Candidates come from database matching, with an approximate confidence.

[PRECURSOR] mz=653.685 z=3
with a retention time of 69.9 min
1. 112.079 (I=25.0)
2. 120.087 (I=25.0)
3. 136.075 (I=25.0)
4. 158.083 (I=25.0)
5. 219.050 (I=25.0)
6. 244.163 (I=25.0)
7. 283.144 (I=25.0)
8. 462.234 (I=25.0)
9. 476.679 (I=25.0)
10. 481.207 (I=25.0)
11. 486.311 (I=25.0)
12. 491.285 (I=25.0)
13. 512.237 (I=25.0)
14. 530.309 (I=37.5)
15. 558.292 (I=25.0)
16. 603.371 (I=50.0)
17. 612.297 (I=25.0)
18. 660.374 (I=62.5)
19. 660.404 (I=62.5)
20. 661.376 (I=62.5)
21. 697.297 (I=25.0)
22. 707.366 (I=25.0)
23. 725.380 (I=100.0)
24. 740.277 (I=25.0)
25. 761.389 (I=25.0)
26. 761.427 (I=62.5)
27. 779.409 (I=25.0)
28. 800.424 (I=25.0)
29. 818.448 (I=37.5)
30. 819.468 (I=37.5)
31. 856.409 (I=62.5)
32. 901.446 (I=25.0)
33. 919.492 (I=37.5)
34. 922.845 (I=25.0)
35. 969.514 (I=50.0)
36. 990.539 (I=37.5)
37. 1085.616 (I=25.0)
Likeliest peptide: DPNATIIMLATGTGIAPFR
P(correct): 0.99
Modified residues: none
Chemical formula: C87H143N23O26S
Calculated mass: 1958.0295 Da
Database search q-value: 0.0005
Observed mass: 1958.033 Da
Stretches of unproven order: D1-I6, I15-R19
Annotated peaks:
  481.207 b5-H2O
  603.371 y5
  612.297 b6
  660.374 y6
  707.366 b7-H2O
  725.380 b7
  761.427 y7
  818.448 y8
  856.409 b8
  919.492 y9
  969.514 b9
  990.539 y10
  1085.616 y11-H2O

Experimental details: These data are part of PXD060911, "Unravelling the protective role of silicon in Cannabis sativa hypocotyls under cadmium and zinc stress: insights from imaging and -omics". The sample is from Cannabis sativa. Experimental condition: material: hypocotyl; treatment: cadmium + silicon. Digestion protease: trypsin. Instrument = TripleTOF 6600; fragmentation = CID.